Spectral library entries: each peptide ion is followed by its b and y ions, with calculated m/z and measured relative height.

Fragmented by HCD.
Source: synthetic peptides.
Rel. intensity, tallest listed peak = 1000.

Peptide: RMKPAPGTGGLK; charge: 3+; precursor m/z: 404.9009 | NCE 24
147.113 : 130 y1
257.152 : 110 b4(2+)
288.149 : 50 b2
292.671 : 480 b5(2+)
315.184 : 1000 y7(2+)
341.197 : 120 b6(2+)
369.708 : 20 b7(2+)
374.240 : 30 y4
399.229 : 190 y9(2+)
416.244 : 190 b3
420.231 : 20 b8(2+)
475.287 : 50 y5
477.253 : 160 b10(2+)
513.297 : 30 b4
532.309 : 230 y6
533.795 : 260 b11(2+)
584.334 : 560 b5
629.362 : 850 y7
700.399 : 70 y8
797.452 : 30 y9
953.499 : 20 b10

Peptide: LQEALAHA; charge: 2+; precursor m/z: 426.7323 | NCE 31
227.114 : 1000 y2
242.150 : 270 b2
298.151 : 380 y3
411.235 : 120 y4
482.272 : 320 y5
611.315 : 380 y6
739.373 : 120 y7

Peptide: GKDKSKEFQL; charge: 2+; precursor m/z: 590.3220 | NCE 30
132.102 : 70 y1
186.124 : 620 b2
260.160 : 160 y2
301.151 : 410 b3
407.229 : 50 y3
429.246 : 240 b4
460.745 : 170 b8(2+)
497.764 : 120 y8(2+)
524.775 : 1000 b9(2+)
561.811 : 80 y9(2+)
644.373 : 170 b6
664.366 : 140 y5
751.398 : 370 y6
773.415 : 220 b7
879.493 : 240 y7
920.484 : 280 b8
994.520 : 570 y8

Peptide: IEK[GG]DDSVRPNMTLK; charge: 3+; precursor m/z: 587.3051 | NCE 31
147.113 : 240 y1
243.134 : 220 b2
260.197 : 90 y2
358.167 : 30 b5(2+)
361.245 : 30 y3
485.272 : 70 b3
523.295 : 180 y9(2+)
529.267 : 20 b8(2+)
577.794 : 30 b9(2+)
580.808 : 160 y10(2+)
600.299 : 30 b4
634.815 : 30 b10(2+)
638.322 : 450 y11(2+)
700.335 : 30 b11(2+)
703.381 : 80 y6
715.326 : 30 b5
750.859 : 120 b12(2+)
759.391 : 1000 y12(2+)
807.401 : 40 b13(2+)
823.912 : 940 y13(2+)
859.482 : 20 y7
901.426 : 20 b7
1045.582 : 30 y9
1160.609 : 20 y10
1275.636 : 20 y11
1500.711 : 20 b12

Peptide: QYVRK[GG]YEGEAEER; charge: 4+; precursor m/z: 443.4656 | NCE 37
175.119 : 630 y1
252.624 : 20 y4(2+)
292.129 : 20 b2
304.162 : 1000 y2
391.198 : 20 b3
433.204 : 770 y3
504.241 : 820 y4
541.275 : 50 b7(2+)
547.299 : 330 b4
569.786 : 20 b8(2+)
633.284 : 80 y5
634.307 : 40 b9(2+)
690.305 : 200 y6
789.437 : 10 b5
819.348 : 60 y7
982.411 : 20 y8

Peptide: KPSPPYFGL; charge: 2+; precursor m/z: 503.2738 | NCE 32
132.102 : 490 y1
189.123 : 760 y2
226.155 : 160 b2
254.150 : 60 b5(2+)
313.187 : 60 b3
336.192 : 130 y3
410.240 : 150 b4
437.727 : 30 b8(2+)
507.293 : 60 b5
596.308 : 30 y5
670.356 : 1000 b6
693.361 : 130 y6
817.424 : 470 b7
874.446 : 310 b8

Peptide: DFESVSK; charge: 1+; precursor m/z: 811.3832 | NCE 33
147.113 : 116 y1
234.145 : 849 y2
263.103 : 1000 b2
333.213 : 302 y3
392.145 : 663 b3
420.245 : 558 y4
479.177 : 570 b4
549.288 : 198 y5
578.246 : 58 b5
665.278 : 58 b6
696.356 : 163 y6

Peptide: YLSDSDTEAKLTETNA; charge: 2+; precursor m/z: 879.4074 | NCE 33
204.098 : 300 y2
277.155 : 1000 b2
305.146 : 180 y3
364.187 : 180 b3
434.188 : 40 y4
479.214 : 110 b4
535.236 : 40 y5
566.246 : 40 b5
648.320 : 40 y6
681.273 : 60 b6
776.415 : 220 y7
782.320 : 40 b7
847.452 : 190 y8
911.363 : 50 b8
976.495 : 90 y9
982.400 : 50 b9
1077.542 : 100 y10
1110.495 : 40 b10
1192.569 : 70 y11
1223.579 : 70 b11
1279.601 : 120 y12
1324.627 : 40 b12
1394.628 : 70 y13
1453.669 : 30 b13
1481.660 : 240 y14
1594.744 : 10 y15

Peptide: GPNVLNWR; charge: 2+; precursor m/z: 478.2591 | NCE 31
155.081 : 150 b2
175.119 : 100 y1
269.124 : 190 b3
361.198 : 110 y2
368.193 : 80 b4
449.748 : 90 y7(2+)
475.241 : 350 y3
481.277 : 10 b5
588.325 : 1000 y4
687.394 : 440 y5
801.437 : 580 y6

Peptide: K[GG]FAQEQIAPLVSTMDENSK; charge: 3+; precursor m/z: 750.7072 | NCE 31
147.113 : 80 y1
234.145 : 60 y2
348.188 : 130 y3
359.680 : 140 b5(2+)
390.214 : 70 b2
423.709 : 370 b6(2+)
461.251 : 110 b3
477.230 : 160 y4
480.251 : 180 b7(2+)
515.769 : 130 b8(2+)
564.296 : 110 b9(2+)
589.309 : 200 b4
592.257 : 220 y5
610.795 : 500 y11(2+)
620.838 : 50 b10(2+)
646.314 : 80 y12(2+)
718.352 : 220 b5
723.298 : 260 y6
824.345 : 320 y7
846.410 : 960 b6
911.378 : 980 y8
959.495 : 260 b7
1010.446 : 640 y9
1030.532 : 620 b8
1123.530 : 110 y10
1220.583 : 1000 y11
1240.668 : 60 b10
1291.620 : 90 y12

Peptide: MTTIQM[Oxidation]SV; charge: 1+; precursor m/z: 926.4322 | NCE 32
205.118 : 810 y2
233.095 : 262 b2
334.143 : 1000 b3
352.154 : 810 y3
447.227 : 357 b4
480.212 : 690 y4
575.286 : 238 b5
722.321 : 167 b6

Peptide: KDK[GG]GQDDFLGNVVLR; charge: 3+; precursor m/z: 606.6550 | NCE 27
175.119 : 70 y1
244.129 : 40 b2
288.203 : 50 y2
385.748 : 50 y7(2+)
387.271 : 190 y3
393.691 : 20 b6(2+)
451.204 : 60 b7(2+)
486.267 : 30 b3
486.340 : 90 y4
524.738 : 160 b8(2+)
581.280 : 130 b9(2+)
600.383 : 150 y5
609.791 : 40 b10(2+)
657.404 : 1000 y6
666.813 : 50 b11(2+)
671.347 : 50 b5
716.347 : 60 b12(2+)
770.488 : 300 y7
786.374 : 50 b6
787.918 : 40 y13(2+)
901.401 : 120 b7
917.557 : 80 y8
1048.469 : 210 b8
1161.553 : 20 b9